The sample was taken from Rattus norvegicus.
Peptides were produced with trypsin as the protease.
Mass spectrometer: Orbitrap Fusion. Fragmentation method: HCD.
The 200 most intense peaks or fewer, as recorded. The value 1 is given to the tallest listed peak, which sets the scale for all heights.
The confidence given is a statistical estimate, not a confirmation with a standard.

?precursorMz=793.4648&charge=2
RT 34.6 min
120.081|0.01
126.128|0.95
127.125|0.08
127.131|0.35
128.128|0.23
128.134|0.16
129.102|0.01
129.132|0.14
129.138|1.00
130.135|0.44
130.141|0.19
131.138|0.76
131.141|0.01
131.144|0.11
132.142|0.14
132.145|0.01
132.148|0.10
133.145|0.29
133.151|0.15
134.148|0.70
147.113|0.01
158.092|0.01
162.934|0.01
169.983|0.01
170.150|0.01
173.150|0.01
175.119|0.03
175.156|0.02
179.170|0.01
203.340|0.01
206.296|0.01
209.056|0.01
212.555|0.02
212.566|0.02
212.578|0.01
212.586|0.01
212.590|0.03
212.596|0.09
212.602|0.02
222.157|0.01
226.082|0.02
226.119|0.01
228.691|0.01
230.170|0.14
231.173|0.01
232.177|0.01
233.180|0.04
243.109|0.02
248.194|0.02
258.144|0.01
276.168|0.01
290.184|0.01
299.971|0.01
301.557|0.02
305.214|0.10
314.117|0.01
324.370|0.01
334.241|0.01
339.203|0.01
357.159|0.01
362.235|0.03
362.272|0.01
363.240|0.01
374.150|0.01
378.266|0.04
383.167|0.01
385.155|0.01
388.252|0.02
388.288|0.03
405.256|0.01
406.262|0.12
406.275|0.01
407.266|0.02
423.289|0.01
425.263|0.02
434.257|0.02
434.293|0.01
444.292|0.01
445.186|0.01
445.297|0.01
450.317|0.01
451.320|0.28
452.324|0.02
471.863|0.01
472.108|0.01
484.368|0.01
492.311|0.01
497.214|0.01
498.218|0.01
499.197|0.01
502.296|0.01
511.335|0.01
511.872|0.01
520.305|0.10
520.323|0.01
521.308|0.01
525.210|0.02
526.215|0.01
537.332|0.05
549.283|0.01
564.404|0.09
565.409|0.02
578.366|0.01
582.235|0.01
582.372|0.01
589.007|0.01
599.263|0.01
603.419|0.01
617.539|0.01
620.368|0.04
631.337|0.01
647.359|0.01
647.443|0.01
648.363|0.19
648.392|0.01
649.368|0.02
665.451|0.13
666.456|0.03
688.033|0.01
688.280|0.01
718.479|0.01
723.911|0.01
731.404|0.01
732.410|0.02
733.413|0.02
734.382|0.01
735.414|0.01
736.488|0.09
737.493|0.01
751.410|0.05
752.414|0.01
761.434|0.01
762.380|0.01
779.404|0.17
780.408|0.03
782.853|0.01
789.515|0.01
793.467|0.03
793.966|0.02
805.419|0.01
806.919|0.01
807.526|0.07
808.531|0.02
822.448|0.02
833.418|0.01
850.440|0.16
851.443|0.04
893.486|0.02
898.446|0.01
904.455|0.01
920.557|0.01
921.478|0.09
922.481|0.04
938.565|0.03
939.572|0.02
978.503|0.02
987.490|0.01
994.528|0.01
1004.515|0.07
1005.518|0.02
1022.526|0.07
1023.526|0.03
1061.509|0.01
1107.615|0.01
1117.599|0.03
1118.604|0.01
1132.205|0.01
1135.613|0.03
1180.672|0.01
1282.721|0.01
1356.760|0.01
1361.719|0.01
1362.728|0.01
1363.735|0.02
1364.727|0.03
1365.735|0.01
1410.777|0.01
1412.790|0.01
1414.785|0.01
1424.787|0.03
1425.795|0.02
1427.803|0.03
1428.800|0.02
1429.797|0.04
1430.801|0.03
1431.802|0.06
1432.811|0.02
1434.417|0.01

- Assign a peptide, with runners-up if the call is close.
  1. (tmtpro)-TNQMAATIK(tmtpro): 0.99

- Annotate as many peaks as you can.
  * 451.320 = y1
* 564.404 = y2
* 665.451 = y3
* 736.488 = y4
* 807.526 = y5
* 938.565 = y6
* 1180.672 = y8
* 406.262 = b1
* 520.305 = b2
* 648.363 = b3
* 779.404 = b4
* 850.440 = b5
* 921.478 = b6
* 1022.526 = b7
* 1135.613 = b8
* 434.293 = y1-NH3
* 647.443 = y3-H2O
* 718.479 = y4-H2O
* 789.515 = y5-H2O
* 920.557 = y6-H2O
* 502.296 = b2-H2O
* 631.337 = b3-NH3
* 762.380 = b4-NH3
* 833.418 = b5-NH3
* 904.455 = b6-NH3
* 1004.515 = b7-H2O
* 1117.599 = b8-H2O
* 378.266 = a1
* 492.311 = a2
* 620.368 = a3
* 751.410 = a4
* 822.448 = a5
* 893.486 = a6
* 994.528 = a7
* 1107.615 = a8
* 793.467 = precursor 2+
* 243.109 = internal NQ
* 374.150 = internal NQM
* 445.186 = internal NQMA
* 305.214 = intact tag
* 126.128 = reporter
* 127.125 = reporter
* 127.131 = reporter
* 128.128 = reporter
* 128.134 = reporter
* 129.132 = reporter
* 129.138 = reporter
* 130.135 = reporter
* 130.141 = reporter
* 131.138 = reporter
* 131.141 = reporter
* 131.144 = reporter
* 132.142 = reporter
* 132.145 = reporter
* 132.148 = reporter
* 133.145 = reporter
* 133.151 = reporter
* 134.148 = reporter
* 407.266 = b1 isotope
* 452.324 = y1 isotope
* 521.308 = b2 isotope
* 565.409 = y2 isotope
* 649.368 = b3 isotope
* 666.456 = y3 isotope
* 737.493 = y4 isotope
* 752.414 = a4 isotope
* 780.408 = b4 isotope
* 793.966 = precursor 2+ isotope
* 808.531 = y5 isotope
* 851.443 = b5 isotope
* 922.481 = b6 isotope
* 939.572 = y6 isotope
* 1005.518 = b7-H2O isotope
* 1023.526 = b7 isotope
* 1118.604 = b8-H2O isotope